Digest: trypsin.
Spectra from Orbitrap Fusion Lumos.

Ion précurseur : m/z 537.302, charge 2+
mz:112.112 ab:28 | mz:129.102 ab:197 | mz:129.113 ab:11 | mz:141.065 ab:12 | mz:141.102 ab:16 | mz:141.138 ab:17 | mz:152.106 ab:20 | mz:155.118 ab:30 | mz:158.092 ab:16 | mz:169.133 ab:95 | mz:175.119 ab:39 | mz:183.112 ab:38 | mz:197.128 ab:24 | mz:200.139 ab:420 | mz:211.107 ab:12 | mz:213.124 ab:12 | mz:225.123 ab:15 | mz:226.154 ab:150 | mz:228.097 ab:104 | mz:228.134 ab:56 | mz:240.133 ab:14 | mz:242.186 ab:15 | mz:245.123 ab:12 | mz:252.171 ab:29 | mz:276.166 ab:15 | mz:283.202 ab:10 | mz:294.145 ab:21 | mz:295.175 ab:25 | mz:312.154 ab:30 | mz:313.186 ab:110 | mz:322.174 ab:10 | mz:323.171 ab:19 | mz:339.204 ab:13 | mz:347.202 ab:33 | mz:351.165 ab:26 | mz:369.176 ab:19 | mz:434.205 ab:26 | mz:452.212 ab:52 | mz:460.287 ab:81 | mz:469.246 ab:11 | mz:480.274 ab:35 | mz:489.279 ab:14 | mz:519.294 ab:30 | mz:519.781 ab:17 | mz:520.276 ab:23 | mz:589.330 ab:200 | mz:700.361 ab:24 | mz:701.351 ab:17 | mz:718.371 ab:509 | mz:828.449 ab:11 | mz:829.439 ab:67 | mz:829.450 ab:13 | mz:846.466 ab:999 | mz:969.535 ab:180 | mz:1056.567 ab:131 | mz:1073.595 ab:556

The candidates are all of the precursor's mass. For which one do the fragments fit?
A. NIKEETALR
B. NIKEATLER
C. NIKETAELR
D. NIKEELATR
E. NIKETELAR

Chosen: D (NIKEELATR). Ion types: b and y; matched: 7 for A, 6 for B, 6 for C, 9 for D and 7 for E.

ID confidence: 99%
Peak identities: 846.466 is y7 | 1073.595 is prec | 718.371 is y6 | 200.139 is a2 | 589.330 is y5 | 460.287 is y4 | 829.439 is y7-NH3 | 228.134 is b2 | 175.119 is y1 | 480.274 is y8^2 | 347.202 is y3 | 700.361 is y6-H2O | 701.351 is y6-NH3 | 158.092 is y1-NH3 | 242.186 is internal IK | 276.166 is y2 | 339.204 is b3-NH3 | 211.107 is b2-NH3 | 129.113 is immonium R | 828.449 is y7-H2O